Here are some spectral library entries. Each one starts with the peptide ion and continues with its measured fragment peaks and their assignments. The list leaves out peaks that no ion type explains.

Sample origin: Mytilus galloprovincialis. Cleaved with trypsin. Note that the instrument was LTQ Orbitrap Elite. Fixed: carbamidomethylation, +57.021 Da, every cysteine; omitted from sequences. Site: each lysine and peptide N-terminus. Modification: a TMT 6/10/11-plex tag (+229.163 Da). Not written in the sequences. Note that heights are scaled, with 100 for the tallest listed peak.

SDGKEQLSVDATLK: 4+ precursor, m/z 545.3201
230.1701 ... 73 "cleaved tag"
376.2757 ... 100 "y1"
489.3600 ... 25 "y2"
590.4074 ... 13 "y3"
643.3589 ... 8 "b8-18^2+"
758.4589 ... 8 "y5-18"
846.5056 ... 21 "b4"
975.5510 ... 21 "b5"
1103.6102 ... 46 "b6"
1216.6925 ... 21 "b7"
1275.7271 ... 14 "a8"
1303.7268 ... 19 "b8"
1517.8109 ... 22 "b10"
Reliability: almost certain